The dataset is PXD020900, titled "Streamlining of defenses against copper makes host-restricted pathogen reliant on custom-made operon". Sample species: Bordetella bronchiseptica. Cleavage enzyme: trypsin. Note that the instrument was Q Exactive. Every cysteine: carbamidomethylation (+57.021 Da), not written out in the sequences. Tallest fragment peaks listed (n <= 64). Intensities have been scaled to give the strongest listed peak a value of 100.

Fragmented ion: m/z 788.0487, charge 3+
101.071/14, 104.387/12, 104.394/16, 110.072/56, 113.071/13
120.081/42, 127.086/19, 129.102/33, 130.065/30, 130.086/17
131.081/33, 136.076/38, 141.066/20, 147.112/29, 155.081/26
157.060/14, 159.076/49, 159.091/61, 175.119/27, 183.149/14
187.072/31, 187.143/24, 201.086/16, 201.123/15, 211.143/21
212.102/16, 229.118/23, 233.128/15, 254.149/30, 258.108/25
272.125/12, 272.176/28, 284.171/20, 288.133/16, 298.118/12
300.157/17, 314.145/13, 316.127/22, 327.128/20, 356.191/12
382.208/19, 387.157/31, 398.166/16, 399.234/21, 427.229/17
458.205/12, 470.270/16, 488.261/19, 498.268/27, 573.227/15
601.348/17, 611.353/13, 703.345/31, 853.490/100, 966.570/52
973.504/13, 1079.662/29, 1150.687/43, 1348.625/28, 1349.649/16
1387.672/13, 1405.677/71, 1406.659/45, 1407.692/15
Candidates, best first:
1. GTIDAAEWIGPYDDEKLGFHK (confidence 90%)
Molecular formula: C108H156N26O34 | Monoisotopic mass: 2361.1277 Da | Share of listed intensity explained: 40% | From protein: ABC transporter, substrate-binding protein, family 7 (L490_1942, A0ABR4RFF2) | Organism: Bordetella bronchiseptica
Marked peaks:
101.071/14 [unknown], 104.387/12 [unknown], 104.394/16 [unknown], 110.072/56 [imm. H], 113.071/13 [unknown]
120.081/42 [imm. F], 127.086/19 [unknown], 129.102/33 [y1-H2O], 130.065/30 [unknown], 130.086/17 [y1-NH3]
131.081/33 [a2], 136.076/38 [imm. Y], 141.066/20 [b2-H2O], 147.112/29 [y1], 155.081/26 [unknown]
157.060/14 [unknown], 159.076/49 [b2], 159.091/61 [imm. W], 175.119/27 [unknown], 183.149/14 [unknown]
187.072/31 [unknown], 187.143/24 [unknown], 201.086/16 [unknown], 201.123/15 [unknown], 211.143/21 [unknown]
212.102/16 [unknown], 229.118/23 [unknown], 233.128/15 [unknown], 254.149/30 [b3-H2O], 258.108/25 [int(DAA)]
272.125/12 [int(AAE)], 272.176/28 [unknown], 284.171/20 [y2], 288.133/16 [unknown], 298.118/12 [unknown]
300.157/17 [int(IDA)], 314.145/13 [unknown], 316.127/22 [unknown], 327.128/20 [unknown], 356.191/12 [unknown]
382.208/19 [unknown], 387.157/31 [unknown], 398.166/16 [unknown], 399.234/21 [unknown], 427.229/17 [unknown]
458.205/12 [int(AAEW)], 470.270/16 [unknown], 488.261/19 [y4], 498.268/27 [unknown], 573.227/15 [unknown]
601.348/17 [y5], 611.353/13 [unknown], 703.345/31 [y12++], 853.490/100 [unknown], 966.570/52 [unknown]
973.504/13 [y8], 1079.662/29 [unknown], 1150.687/43 [unknown], 1348.625/28 [unknown], 1349.649/16 [unknown]
1387.672/13 [y12-H2O], 1405.677/71 [y12], 1406.659/45 [unknown], 1407.692/15 [unknown]